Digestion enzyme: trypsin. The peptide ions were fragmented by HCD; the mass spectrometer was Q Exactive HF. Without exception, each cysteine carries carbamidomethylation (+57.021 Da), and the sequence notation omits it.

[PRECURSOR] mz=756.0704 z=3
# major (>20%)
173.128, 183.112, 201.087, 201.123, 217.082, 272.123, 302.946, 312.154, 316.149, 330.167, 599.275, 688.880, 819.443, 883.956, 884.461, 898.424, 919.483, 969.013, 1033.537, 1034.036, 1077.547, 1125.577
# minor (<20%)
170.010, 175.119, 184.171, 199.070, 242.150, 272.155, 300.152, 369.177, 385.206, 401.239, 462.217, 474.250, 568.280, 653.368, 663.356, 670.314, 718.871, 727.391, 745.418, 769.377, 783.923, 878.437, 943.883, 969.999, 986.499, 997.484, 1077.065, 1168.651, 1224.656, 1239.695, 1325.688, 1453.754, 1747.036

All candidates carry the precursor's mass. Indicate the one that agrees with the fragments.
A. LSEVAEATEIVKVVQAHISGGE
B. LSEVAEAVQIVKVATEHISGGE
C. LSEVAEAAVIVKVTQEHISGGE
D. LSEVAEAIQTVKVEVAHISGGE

D
b and y ions with a match: 12 for A, 11 for B, 11 for C and 21 for D.

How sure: 99%
Assignments:
* 173.13 = a2
* 183.11 = b2-H2O
* 199.07 = internal-SE-H2O
* 201.09 = internal-AE
* 201.12 = b2
* 217.08 = internal-SE
* 242.15 = internal-IQ
* 272.12 = internal-AEA
* 300.15 = internal-EVA
* 312.15 = b3-H2O
* 316.15 = internal-SEV
* 330.17 = b3
* 385.21 = internal-AEAI
* 462.22 = y5
* 599.28 = y6
* 663.36 = y13^2
* 670.31 = y7
* 718.87 = y14-NH3^2
* 727.39 = y14^2
* 769.38 = y8
* 783.92 = y15^2
* 819.44 = y16^2
* 883.96 = y17^2
* 884.46 = y17^2 M+1
* 898.42 = y9
* 919.48 = y18^2
* 969.01 = y19^2
* 997.48 = y10
* 1033.54 = y20^2
* 1034.04 = y20^2 M+1
* 1077.07 = y21^2
* 1125.58 = y11
* 1224.66 = y12
* 1325.69 = y13
* 1453.75 = y14